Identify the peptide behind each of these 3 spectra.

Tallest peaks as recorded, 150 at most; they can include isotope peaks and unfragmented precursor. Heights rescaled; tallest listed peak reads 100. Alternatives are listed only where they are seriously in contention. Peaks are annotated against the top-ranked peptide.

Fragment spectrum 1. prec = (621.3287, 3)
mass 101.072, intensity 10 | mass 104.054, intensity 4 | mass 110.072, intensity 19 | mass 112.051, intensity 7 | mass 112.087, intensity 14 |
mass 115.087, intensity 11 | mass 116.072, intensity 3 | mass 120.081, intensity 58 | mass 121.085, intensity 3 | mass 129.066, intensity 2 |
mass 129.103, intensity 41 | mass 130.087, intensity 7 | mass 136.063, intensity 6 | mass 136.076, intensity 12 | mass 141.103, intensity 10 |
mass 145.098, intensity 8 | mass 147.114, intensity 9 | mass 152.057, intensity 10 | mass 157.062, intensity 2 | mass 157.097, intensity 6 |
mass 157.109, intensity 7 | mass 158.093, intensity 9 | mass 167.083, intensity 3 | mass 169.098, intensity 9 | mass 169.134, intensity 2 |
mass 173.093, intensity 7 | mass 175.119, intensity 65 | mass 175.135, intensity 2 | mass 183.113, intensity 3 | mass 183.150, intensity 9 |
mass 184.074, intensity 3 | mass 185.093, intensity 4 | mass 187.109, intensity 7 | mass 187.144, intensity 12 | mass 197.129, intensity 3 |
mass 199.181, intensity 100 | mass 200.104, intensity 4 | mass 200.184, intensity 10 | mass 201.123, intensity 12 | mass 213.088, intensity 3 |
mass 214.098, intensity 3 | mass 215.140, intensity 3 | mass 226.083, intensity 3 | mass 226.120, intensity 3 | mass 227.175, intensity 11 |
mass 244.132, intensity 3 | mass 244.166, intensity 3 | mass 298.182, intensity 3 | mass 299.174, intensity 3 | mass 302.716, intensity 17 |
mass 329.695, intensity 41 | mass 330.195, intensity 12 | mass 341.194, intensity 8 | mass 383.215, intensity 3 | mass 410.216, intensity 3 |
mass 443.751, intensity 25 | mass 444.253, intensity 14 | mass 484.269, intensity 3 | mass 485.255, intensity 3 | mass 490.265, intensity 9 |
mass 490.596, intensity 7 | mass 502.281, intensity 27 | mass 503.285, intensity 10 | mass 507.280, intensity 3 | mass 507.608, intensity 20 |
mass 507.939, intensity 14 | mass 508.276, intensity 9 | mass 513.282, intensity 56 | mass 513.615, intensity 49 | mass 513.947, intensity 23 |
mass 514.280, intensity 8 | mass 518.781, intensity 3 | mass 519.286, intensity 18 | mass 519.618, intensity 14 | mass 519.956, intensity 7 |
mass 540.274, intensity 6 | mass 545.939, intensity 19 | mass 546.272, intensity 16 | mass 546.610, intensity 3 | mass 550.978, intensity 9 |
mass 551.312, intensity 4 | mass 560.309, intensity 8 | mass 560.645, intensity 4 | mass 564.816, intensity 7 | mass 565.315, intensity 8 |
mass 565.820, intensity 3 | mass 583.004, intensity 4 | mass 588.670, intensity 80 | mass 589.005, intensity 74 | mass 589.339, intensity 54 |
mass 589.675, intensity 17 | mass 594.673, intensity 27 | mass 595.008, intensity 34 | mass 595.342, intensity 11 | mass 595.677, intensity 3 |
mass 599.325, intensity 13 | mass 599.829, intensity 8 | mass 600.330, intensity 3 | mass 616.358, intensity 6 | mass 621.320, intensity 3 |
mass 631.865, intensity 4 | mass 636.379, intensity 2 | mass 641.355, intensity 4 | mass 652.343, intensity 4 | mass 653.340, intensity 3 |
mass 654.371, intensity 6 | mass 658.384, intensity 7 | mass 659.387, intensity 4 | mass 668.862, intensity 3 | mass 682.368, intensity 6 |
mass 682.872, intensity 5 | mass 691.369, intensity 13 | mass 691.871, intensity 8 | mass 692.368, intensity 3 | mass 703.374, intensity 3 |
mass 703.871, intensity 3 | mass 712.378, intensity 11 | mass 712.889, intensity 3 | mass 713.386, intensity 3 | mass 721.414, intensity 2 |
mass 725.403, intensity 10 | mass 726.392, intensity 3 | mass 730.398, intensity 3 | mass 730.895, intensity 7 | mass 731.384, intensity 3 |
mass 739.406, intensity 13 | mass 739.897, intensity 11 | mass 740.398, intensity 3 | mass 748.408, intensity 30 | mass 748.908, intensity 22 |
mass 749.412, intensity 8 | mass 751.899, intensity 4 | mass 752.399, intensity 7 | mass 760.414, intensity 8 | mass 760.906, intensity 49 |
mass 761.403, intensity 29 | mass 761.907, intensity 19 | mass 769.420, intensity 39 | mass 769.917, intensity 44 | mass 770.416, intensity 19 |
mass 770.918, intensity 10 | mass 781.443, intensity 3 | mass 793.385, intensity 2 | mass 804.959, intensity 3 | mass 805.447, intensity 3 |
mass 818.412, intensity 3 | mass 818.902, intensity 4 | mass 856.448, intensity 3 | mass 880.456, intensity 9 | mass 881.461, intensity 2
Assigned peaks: 175.119 [y1 +R], 502.281 [y4 +PVM], 658.384 [y5 +R], 329.695 [y5++], 443.751 [y7++ +ID], 564.816 [y9++ +LE], 818.412 [y13++], 545.939 [y13+++], 227.175 [b2 +LI], 157.109 [y1-H2O], 158.093 [y1-NH3], 484.269 [y4-H2O], 485.255 [y4-NH3], 641.355 [y5-NH3], 599.325 [y10-H3PO4++], 769.420 [y13-H3PO4++], 636.379 [b6-H3PO4], 631.865 [b11-H3PO4++], 769.917 [b13-H2O++], 199.181 [a2], 588.670 [precursor-H3PO4+++], 341.194 [internal-PSR], 104.054 [imm(M)], 112.087 [imm(R-NH3)], 200.184 [a2 M+1], 330.195 [y5++ M+1], 444.253 [y7++ M+1], 503.285 [y4 M+1], 546.272 [y13+++ M+1], 546.610 [y13+++ M+2], 565.315 [y9++ M+1], 565.820 [y9++ M+2], 589.005 [precursor-H3PO4+++ M+1], 589.339 [precursor-H3PO4+++ M+2], 589.675 [precursor-H3PO4+++ M+3], 599.829 [y10-H3PO4++ M+1], 600.330 [y10-H3PO4++ M+2], 659.387 [y5 M+1], 770.416 [b13-H2O++ M+1], 770.918 [b13-H2O++ M+2]
Sequence: LIPSRS[Phospho]LEIDRPVMR
Confidence: 0.95
Modifications: phosphorylation on S6; Elemental formula: C77H137N24O25PS; Protein's organism: Neurospora crassa; Residues the ladder does not order: P3-S6, L7-E8, I9-D10, P12-M14

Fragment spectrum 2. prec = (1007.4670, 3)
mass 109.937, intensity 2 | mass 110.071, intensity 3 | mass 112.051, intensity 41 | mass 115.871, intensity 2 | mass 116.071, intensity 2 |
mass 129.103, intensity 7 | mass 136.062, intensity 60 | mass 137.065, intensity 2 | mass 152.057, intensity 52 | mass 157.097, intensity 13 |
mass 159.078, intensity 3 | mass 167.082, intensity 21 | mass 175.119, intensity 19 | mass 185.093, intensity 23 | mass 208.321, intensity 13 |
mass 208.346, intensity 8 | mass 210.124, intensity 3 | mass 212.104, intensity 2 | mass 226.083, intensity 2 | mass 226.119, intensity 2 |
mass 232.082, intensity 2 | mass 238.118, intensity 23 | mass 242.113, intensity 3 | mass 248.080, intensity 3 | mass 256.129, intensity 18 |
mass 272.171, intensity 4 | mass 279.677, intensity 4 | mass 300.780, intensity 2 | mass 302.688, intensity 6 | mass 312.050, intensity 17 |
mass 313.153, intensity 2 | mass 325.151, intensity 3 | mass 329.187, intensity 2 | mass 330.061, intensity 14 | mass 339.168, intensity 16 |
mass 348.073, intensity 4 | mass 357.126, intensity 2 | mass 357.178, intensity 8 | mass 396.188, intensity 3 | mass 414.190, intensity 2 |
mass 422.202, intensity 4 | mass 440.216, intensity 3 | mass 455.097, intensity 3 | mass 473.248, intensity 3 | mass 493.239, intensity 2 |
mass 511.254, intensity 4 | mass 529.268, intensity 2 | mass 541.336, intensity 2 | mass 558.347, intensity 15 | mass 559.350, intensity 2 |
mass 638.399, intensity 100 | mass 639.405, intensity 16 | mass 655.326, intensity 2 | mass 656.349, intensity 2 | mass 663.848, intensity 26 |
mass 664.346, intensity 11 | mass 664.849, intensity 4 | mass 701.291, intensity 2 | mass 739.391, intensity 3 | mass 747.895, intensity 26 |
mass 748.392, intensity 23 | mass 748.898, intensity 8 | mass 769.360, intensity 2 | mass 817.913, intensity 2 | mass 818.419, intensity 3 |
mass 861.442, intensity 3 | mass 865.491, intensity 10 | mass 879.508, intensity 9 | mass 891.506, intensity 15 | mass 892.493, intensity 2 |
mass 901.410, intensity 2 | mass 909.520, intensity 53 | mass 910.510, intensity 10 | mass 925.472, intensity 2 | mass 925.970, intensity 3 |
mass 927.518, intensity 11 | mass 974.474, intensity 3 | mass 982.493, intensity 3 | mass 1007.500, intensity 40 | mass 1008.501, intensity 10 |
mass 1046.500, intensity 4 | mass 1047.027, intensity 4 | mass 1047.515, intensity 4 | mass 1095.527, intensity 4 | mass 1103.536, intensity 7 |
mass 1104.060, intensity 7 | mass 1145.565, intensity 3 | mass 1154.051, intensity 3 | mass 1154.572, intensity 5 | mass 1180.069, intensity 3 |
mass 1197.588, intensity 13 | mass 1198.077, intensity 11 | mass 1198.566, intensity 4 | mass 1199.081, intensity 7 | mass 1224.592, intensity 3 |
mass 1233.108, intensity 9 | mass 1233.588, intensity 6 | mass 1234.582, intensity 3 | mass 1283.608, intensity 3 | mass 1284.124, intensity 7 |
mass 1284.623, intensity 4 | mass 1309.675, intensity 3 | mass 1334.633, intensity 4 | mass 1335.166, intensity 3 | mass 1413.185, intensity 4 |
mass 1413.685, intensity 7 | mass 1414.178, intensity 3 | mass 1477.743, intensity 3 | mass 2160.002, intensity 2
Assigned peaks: 175.119 [y1 +R], 558.347 [y4 +NIR], 279.677 [y4++], 473.248 [y8++], 663.848 [y12++], 747.895 [y14++ +PA], 974.474 [y19++], 1095.527 [y22++ +GAN], 185.093 [b2 +PS], 256.129 [b3 +A], 357.178 [b4 +T], 529.268 [b6 +TA], 656.349 [y5-NH3], 1309.675 [y12-NH3], 655.326 [y12-NH3++], 1477.743 [y14-NH3], 739.391 [y14-NH3++], 817.913 [y16-H3PO4++], 861.442 [y17-H3PO4++], 901.410 [y17-H2O++], 925.472 [y19-H3PO4++], 982.493 [y20-H3PO4++], 1103.536 [y23-H3PO4++], 1154.051 [y24-H3PO4++], 1197.588 [y25-H3PO4++], 1233.108 [y26-H3PO4++], 1283.608 [y27-H3PO4++], 1413.185 [y30-H3PO4++], 167.082 [b2-H2O], 238.118 [b3-H2O], 339.168 [b4-H2O], 440.216 [b5-H2O], 511.254 [b6-H2O], 157.097 [a2], 226.119 [internal-APG], 559.350 [y4 M+1], 664.346 [y12++ M+1], 664.849 [y12++ M+2], 748.392 [y14++ M+1], 748.898 [y14++ M+2], 818.419 [y16-H3PO4++ M+1], 925.970 [y19-H3PO4++ M+1], 1413.685 [y30-H3PO4++ M+1], 1414.178 [y30-H3PO4++ M+2]
Sequence: PSATTASTNGANGASAS[Phospho]PAPGNLSANDNIRR
Confidence: 0.85
Alternatives: PSATTASTNGANGAS[Phospho]ASPAPGNLSANDNIRR (confidence 0.10)
Modifications: phosphorylation on S17; Elemental formula: C117H195N42O50P; Protein's organism: Neurospora crassa; Residues the ladder does not order: P1-S2, T5-A6, S7-N9, G10-N12, G13-S17, P18-A19, P20-L23, S24-D27, N28-R30

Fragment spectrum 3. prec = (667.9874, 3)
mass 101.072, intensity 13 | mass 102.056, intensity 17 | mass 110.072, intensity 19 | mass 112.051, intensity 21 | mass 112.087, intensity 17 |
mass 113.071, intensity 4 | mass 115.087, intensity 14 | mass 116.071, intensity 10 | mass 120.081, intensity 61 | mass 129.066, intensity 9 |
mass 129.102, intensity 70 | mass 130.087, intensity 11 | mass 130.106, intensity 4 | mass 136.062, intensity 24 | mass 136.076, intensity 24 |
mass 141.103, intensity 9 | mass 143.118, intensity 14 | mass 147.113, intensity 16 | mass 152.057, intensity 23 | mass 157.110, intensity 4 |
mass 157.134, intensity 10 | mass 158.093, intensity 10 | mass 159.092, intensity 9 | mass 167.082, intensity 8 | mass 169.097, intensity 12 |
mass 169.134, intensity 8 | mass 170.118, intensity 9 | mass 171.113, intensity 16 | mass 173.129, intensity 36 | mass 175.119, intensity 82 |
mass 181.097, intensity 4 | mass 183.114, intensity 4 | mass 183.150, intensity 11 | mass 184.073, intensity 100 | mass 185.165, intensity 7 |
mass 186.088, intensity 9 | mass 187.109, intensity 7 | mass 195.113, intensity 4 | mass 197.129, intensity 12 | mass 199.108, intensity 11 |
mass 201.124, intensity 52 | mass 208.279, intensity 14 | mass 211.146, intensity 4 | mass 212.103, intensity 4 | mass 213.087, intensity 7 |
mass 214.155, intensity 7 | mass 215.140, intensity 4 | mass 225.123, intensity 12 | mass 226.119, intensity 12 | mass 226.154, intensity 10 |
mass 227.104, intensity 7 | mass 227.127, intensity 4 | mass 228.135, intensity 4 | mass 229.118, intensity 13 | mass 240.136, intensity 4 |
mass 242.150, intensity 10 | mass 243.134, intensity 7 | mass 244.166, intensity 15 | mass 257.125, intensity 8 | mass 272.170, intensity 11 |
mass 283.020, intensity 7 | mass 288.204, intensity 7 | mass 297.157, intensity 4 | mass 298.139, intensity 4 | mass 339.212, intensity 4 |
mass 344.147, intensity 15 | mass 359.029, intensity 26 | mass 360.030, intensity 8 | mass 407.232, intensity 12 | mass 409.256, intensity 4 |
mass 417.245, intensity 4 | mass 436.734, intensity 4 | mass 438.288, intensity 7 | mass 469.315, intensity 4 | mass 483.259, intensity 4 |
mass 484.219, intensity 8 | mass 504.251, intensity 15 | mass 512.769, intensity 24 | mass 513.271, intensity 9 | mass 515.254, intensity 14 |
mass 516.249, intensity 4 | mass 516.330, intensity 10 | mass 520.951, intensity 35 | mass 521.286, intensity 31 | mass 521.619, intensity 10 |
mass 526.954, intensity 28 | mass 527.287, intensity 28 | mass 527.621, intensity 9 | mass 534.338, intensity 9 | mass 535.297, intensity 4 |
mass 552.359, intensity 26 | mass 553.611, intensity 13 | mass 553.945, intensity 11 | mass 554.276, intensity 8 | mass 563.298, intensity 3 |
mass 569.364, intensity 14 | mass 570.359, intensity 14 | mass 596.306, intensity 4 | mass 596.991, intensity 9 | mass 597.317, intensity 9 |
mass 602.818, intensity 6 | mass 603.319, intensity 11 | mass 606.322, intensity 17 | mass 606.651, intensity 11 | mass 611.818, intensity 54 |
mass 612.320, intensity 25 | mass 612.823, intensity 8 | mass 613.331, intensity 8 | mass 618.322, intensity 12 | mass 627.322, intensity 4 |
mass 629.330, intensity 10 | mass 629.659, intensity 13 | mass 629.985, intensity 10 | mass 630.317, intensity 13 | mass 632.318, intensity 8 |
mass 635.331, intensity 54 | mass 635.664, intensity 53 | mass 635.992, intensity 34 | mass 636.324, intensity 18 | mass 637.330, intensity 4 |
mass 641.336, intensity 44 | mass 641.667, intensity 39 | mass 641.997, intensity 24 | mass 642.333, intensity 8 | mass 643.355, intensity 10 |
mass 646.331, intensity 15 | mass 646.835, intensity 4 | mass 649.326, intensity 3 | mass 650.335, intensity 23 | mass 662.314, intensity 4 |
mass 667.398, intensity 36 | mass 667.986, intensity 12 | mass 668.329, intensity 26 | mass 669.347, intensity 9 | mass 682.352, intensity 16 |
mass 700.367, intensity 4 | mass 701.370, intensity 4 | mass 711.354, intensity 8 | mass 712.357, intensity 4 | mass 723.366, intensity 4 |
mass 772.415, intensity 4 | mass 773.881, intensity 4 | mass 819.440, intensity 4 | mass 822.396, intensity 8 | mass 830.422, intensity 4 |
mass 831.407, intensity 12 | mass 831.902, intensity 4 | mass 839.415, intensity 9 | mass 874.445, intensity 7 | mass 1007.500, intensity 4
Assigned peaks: 175.119 [y1 +R], 515.254 [y4 +PNE], 512.769 [y9++], 563.298 [y10++ +T], 611.818 [y11++ +P], 553.611 [y14+++ +LRS[Phospho]], 229.118 [b2 +DL], 344.147 [b3 +D], 613.331 [b5 +LR], 157.110 [y1-H2O], 158.093 [y1-NH3], 711.354 [y6-NH3], 839.415 [y7-NH3], 1007.500 [y9-NH3], 504.251 [y9-NH3++], 602.818 [y11-H2O++], 646.331 [y12-H3PO4++], 596.306 [b5-NH3], 682.352 [b6-H3PO4], 201.124 [a2], 635.331 [precursor-H3PO4+++], 662.314 [precursor-NH3+++], 667.986 [precursor+++], 257.125 [internal-AQG], 297.157 [internal-PAQ], 101.072 [imm(Q)], 102.056 [imm(E)], 112.087 [imm(R-NH3)], 513.271 [y9++ M+1], 553.945 [y14+++ M+1], 554.276 [y14+++ M+2], 612.320 [y11++ M+1], 612.823 [y11++ M+2], 635.664 [precursor-H3PO4+++ M+1], 646.835 [y12-H3PO4++ M+1], 712.357 [y6-NH3 M+1]
Sequence: DLDLRS[Phospho]PTPAQGRPNER
Confidence: 0.90
Modifications: phosphorylation on S6; Elemental formula: C79H133N28O31P; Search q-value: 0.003; Protein's organism: Neurospora crassa; Residues the ladder does not order: D1-L2, L4-R5, P9-R13, P14-E16

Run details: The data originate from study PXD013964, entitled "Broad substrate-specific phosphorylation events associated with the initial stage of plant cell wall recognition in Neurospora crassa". Species: Neurospora crassa. Peptides were generated by digestion with trypsin. Tandem mass spectra were obtained on Q Exactive.